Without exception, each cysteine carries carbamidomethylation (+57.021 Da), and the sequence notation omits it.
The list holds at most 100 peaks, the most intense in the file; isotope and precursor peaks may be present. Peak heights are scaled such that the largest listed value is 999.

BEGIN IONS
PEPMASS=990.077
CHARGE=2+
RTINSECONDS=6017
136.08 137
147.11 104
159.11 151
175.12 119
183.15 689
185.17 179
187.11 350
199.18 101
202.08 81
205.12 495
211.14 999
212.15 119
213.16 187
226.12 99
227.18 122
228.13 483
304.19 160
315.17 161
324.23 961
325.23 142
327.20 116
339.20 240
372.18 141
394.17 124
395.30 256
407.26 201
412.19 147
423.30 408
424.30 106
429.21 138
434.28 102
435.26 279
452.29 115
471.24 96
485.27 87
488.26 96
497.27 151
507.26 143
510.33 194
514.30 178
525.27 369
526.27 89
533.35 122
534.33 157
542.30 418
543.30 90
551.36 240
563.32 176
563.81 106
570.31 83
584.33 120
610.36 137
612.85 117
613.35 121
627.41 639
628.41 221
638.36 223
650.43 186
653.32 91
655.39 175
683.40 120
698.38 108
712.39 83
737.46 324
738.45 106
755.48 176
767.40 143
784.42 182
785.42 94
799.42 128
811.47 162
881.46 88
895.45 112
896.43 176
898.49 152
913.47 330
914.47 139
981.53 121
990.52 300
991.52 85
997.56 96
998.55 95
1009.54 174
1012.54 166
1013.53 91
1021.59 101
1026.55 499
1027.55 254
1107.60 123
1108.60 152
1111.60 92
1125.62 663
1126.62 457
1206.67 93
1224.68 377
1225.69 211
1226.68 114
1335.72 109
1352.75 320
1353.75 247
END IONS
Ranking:
1. GGISNILEELVVQPLLVSV 99%
Mods: none
Chemical formula: C90H155N21O28
Matched intensity: 71%
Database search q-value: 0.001
Protein: T-complex protein 1 subunit delta (CCT4, P50991)
Position in protein: 498-516
Measured neutral mass: 1978.139 Da
Cleavage: one end was not made by the enzyme
Matched peaks: 205.12 is y2 | 304.19 is y3 | 627.41 is y6 | 755.48 is y7 | 228.13 is b3 | 315.17 is b4 | 429.21 is b5 | 542.30 is b6 | 655.39 is b7 | 784.42 is b8 | 913.47 is b9 | 1026.55 is b10 | 1125.62 is b11 | 1224.68 is b12 | 1352.75 is b13 | 187.11 is y2-H2O | 737.46 is y7-H2O | 412.19 is b5-NH3 | 525.27 is b6-NH3 | 767.40 is b8-NH3 | 895.45 is b9-H2O | 896.43 is b9-NH3 | 1107.60 is b11-H2O | 1206.67 is b12-H2O | 1335.72 is b13-NH3 | 514.30 is a6 | 998.55 is a10 | 183.15 is int(PL-CO) | 185.17 is int(LV-CO) | 199.18 is int(IL-CO) | 202.08 is int(SN) | 211.14 is int(PL) | 213.16 is int(LV) | 226.12 is int(QP) | 227.18 is int(IL) | 324.23 is int(PLL) | 327.20 is int(VVQ) | 339.20 is int(QPL) | 372.18 is int(LEE) | 423.30 is int(PLLV) | 452.29 is int(QPLL) | 471.24 is int(EELV) | 510.33 is int(PLLVS) | 212.15 is int(PL) M+1 | 325.23 is int(PLL) M+1 | 424.30 is int(PLLV) M+1 | 526.27 is b6-NH3 M+1 | 543.30 is b6 M+1 | 628.41 is y6 M+1 | 785.42 is b8 M+1 | 914.47 is b9 M+1 | 1027.55 is b10 M+1 | 1108.60 is b11-H2O M+1 | 1126.62 is b11 M+1 | 1225.69 is b12 M+1 | 1226.68 is b12 M+2 | 1353.75 is b13 M+1

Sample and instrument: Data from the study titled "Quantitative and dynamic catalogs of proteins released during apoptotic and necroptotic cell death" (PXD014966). The sample comes from Homo sapiens. Digestion of the proteins employed trypsin. MS2 fragmentation method: HCD.